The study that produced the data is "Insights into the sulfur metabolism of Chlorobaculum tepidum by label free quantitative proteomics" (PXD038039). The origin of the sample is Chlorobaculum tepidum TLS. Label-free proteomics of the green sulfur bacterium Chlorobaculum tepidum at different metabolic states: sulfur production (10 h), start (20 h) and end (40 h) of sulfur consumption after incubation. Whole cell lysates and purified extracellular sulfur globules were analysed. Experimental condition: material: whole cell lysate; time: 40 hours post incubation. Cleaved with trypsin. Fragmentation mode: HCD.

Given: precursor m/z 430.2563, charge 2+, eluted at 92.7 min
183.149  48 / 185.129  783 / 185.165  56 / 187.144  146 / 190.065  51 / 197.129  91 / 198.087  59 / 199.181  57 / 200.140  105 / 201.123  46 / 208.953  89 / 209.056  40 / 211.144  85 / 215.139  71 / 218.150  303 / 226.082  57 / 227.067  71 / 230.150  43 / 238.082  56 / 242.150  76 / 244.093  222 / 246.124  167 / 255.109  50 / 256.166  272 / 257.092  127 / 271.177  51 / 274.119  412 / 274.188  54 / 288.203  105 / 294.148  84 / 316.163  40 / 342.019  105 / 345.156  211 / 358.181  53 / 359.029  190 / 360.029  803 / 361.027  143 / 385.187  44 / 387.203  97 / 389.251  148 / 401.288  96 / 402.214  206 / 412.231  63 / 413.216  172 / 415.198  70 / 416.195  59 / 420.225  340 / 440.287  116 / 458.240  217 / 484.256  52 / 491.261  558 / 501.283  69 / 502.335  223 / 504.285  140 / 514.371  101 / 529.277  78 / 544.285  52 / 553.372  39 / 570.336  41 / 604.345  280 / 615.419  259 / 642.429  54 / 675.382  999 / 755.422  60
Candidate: AIALAW[Oxidation]AK
Estimated probability: 90%
Mods: oxidation on W6; Calculated monoisotopic mass: 858.4963 Da; Error: +2.0 ppm; Matched intensity: 45%; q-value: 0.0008; From protein: Ketol-acid reductoisomerase (NADP(+)) (ilvC, Q8KER7); Protein positions: 162-169; Protein's organism: Chlorobaculum tepidum
Annotation: b2 185.129 | y2-H2O 200.140 | y2-NH3 201.123 | y2 218.150 | b3 256.166 | AW[Oxidation]A internal 345.156 | LAW[Oxidation] internal 387.203 | y3-H2O 402.214 | y3 420.225 | b5 440.287 | ALAW[Oxidation] internal 458.240 | y4 491.261 | y5 604.345 | y6 675.382